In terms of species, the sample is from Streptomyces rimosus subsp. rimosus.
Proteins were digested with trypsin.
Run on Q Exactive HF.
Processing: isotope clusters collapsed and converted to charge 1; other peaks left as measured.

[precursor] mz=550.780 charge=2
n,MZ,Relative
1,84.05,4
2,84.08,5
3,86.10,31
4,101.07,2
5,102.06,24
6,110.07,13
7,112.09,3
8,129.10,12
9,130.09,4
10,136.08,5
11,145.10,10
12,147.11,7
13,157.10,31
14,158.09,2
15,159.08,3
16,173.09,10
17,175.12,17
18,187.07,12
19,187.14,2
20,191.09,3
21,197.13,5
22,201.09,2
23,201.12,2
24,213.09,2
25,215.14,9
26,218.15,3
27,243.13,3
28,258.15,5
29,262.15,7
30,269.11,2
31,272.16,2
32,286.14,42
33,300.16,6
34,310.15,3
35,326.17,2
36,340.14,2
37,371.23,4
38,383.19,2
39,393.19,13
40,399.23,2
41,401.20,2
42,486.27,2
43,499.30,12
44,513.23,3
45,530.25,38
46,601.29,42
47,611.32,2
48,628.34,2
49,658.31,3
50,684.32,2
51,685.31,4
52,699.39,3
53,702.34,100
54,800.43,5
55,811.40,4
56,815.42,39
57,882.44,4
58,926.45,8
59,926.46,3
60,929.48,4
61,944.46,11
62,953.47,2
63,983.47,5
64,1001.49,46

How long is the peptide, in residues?
Its length is 10 residues.

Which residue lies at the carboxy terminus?
R, that is, arginine.

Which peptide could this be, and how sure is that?
VGEITAHMSR
Confidence: 99%

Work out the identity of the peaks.
175.12 y_1, 262.15 y_2, 393.19 y_3, 530.25 y_4, 601.29 y_5, 702.34 y_6, 815.42 y_7, 944.46 y_8, 1001.49 y_9, 157.10 b_2, 286.14 b_3, 399.23 b_4, 926.45 b_9, 158.09 y_1-NH3, 513.23 y_4-NH3, 684.32 y_6-H2O, 685.31 y_6-NH3, 983.47 y_9-H2O, 129.10 a_2, 258.15 a_3, 371.23 a_4, 145.10 int(TA-CO), 159.08 int(GE-CO), 173.09 int(TA), 187.07 int(GE), 187.14 int(IT-CO), 197.13 int(IT-H2O), 215.14 int(IT), 243.13 int(EI), 269.11 int(HM), 300.16 int(GEI), 340.14 int(AHM), 401.20 int(GEIT), 84.05 immonium E-H2O, 86.10 immonium L/I, 102.06 immonium E, 110.07 immonium H, 112.09 immonium R-NH3

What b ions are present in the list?
b2, b3, b4 and b9.